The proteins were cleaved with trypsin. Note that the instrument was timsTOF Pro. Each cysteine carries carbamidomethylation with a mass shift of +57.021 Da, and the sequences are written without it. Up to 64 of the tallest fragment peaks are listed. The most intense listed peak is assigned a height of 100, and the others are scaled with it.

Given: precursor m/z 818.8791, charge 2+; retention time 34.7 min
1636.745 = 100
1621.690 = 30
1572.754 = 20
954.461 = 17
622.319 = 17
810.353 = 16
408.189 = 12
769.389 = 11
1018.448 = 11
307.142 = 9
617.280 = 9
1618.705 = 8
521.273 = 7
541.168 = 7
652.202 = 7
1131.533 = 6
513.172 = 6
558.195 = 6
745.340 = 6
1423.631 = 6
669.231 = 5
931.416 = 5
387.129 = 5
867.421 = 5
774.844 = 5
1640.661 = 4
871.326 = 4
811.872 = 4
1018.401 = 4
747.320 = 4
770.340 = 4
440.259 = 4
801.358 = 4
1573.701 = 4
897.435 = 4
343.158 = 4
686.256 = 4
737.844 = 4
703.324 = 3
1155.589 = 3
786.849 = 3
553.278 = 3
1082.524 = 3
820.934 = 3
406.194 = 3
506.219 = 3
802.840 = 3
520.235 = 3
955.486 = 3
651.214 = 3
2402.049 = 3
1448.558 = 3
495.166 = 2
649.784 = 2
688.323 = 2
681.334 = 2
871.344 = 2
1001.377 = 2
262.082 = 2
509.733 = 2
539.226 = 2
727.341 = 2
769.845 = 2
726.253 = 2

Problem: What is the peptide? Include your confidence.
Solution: VNEYLSWQHSAM(ox)R 0.99

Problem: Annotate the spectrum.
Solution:
| m/z | ion |
|---|---|
| 343.16 | b3 |
| 506.22 | b4 |
| 509.73 | y8++ |
| 553.28 | y5-CH4SO |
| 617.28 | y5 |
| 649.78 | b11-NH3++ |
| 688.32 | b6-H2O |
| 703.32 | y11-H2O++ |
| 745.34 | y6 |
| 810.35 | precursor-NH3++ |
| 867.42 | y7-CH4SO |
| 931.42 | y7 |
| 1018.45 | y8 |
| 1131.53 | y9 |
| 1423.63 | y11 |
| 1636.75 | precursor |

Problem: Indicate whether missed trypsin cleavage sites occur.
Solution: Missed cleavages: none.

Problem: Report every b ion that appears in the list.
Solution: b3 and b4.

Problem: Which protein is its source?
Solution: glutathione transferase (gstt1b, A0A8C9X3K3, Sander lucioperca), residues 95 to 107.

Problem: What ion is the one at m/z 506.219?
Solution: It is b4 at m/z 506.219: the first 4 residues (VNEY), charge 1+.